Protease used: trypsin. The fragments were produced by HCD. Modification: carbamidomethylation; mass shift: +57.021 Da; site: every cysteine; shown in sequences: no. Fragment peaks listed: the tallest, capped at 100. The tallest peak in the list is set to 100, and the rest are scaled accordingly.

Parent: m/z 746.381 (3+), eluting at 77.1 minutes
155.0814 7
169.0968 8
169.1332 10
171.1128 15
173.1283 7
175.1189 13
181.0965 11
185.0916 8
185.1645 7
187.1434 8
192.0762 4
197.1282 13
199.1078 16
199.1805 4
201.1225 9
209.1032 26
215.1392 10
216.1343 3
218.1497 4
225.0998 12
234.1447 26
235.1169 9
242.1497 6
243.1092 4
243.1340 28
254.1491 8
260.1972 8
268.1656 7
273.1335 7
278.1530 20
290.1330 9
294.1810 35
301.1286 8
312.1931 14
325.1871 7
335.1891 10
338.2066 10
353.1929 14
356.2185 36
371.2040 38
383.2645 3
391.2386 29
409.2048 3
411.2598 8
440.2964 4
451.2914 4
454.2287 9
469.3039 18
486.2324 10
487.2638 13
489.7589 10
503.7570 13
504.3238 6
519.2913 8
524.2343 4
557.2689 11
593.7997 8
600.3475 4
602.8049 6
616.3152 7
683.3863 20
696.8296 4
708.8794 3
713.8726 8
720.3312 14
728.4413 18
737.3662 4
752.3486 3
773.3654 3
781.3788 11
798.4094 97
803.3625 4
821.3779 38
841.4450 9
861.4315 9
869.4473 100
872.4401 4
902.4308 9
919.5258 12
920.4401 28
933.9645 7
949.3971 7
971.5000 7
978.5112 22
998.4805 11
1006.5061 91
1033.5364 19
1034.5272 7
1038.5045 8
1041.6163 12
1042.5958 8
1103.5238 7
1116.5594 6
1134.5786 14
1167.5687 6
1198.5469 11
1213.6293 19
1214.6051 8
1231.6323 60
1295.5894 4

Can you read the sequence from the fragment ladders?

Neutral precursor mass: 2236.121 Da, from m/z 746.381 at charge 3+.

For the y series, read from the C-terminus and start from water plus a proton (19.018):
y2 234.1447: +215.1269 = a gap that may be K + S (this step gives no order)
y3 371.2040: +137.0593 = H
y4 486.2324: +115.0284 = D
y5 557.2689: +71.0365 = A
y6 720.3312: +163.0623 = Y
y7 821.3779: +101.0467 = T
y8 920.4401: +99.0622 = V
y9 1033.5364: +113.0963 = L/I
y10 1134.5786: +101.0422 = T
y11 1231.6323: +97.0537 = P
From: last y ion; to: whole peptide (MH+); difference: 1005.50 = an unassigned stretch

For the b series, read from the N-terminus and start from a proton (1.007):
b(n) 440.2964: +439.2891 = an unassigned stretch
b(n) 683.3863: +243.0899 = a gap that may be D + Q, or E + N, or G + W (this step gives no order)
b(n) 798.4094: +115.0231 = D
b(n) 869.4473: +71.0379 = A
b(n) 1006.5061: +137.0588 = H

These singly charged ions give only part of the sequence: <439.2891><243.0899>DAHPTLVTYADH<215.1269>. L is written for L/I.

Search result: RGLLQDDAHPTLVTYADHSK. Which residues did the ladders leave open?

RGLL accounts for the 439.2891 gap (calc. 439.291).
QD accounts for the 243.0899 gap (calc. 243.086).
SK accounts for the 215.1269 gap (calc. 215.127).
Calculated mass 2236.124 Da; observed 2236.121 Da.

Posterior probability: 99%
Peaks accounted for:
mz,ion
171.1128,internal GL
173.1283,internal VT-CO
181.0965,internal PT-H2O
187.1434,internal TL-CO
197.1282,internal TL-H2O
199.1078,internal PT
201.1225,internal VT
209.1032,internal AH
215.1392,internal TL
216.1343,y2-H2O
225.0998,internal HS
234.1447,y2
235.1169,internal HP
242.1497,internal LQ
294.1810,internal PTL-H2O
312.1931,internal PTL
353.1929,y3-H2O
371.2040,y3
411.2598,internal PTLV
440.2964,b4
486.2324,y4
503.7570,b9^2
557.2689,y5
593.7997,b11-H2O^2
602.8049,b11^2
616.3152,y11^2
683.3863,b6
708.8794,b13^2
720.3312,y6
781.3788,b7-NH3
798.4094,b7
803.3625,y7-H2O
821.3779,y7
869.4473,b8
902.4308,y8-H2O
920.4401,y8
933.9645,b17^2
978.5112,a9
1006.5061,b9
1033.5364,y9
1116.5594,y10-H2O
1134.5786,y10
1213.6293,y11-H2O
1214.6051,y11-NH3
1231.6323,y11